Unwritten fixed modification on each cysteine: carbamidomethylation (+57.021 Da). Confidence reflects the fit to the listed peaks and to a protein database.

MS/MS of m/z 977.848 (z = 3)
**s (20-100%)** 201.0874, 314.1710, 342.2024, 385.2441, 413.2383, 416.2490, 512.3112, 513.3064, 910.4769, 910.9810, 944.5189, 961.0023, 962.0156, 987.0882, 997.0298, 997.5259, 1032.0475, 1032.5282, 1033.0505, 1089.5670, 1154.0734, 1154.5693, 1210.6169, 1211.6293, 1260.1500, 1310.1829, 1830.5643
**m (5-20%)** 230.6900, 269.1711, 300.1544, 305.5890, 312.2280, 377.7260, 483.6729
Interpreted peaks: y4 (416.2490), y18²⁺ (910.4769), y19²⁺ +T (961.0023), y21²⁺ +AA (1032.0475), y22²⁺ +D (1089.5670), y23²⁺ +E (1154.0734), y24²⁺ +I (1210.6169), y25²⁺ +V (1260.1500), b2 +AE (201.0874), b3 +L (314.1710), b4 +V (413.2383), b5 +V (512.3112), a4 (385.2441), internal LVV (312.2280), internal ELV (342.2024), y18²⁺ isotope (910.9810), y23²⁺ isotope (1154.5693)
Proposed peptide: AELVVIEDAATPREPAPLN[Deamidated]GSAAELPATK (probable, 85%)
Mods: deamidation on N19 | Chemical formula: C128H211N33O45 | Calculated monoisotopic mass: 2930.5237 Da | Bonds covered: 10 of 28 | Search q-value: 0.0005 | From protein: Paralemmin-1 (Palm, Q9Z0P4) | Species: Mus musculus | Neutral mass: 2930.522 Da

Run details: Organism(s): Mus musculus. Sample details: material: retina; genotype: Pde6b rd10 homozygous; health: retinitis pigmentosa model; time: postnatal day 38; setting: dark rearing to postnatal day 28, then cyclic light rearing for 9 days; sex: male. The protease used was trypsin. Fragmentation was carried out by HCD, with Q Exactive as the instrument.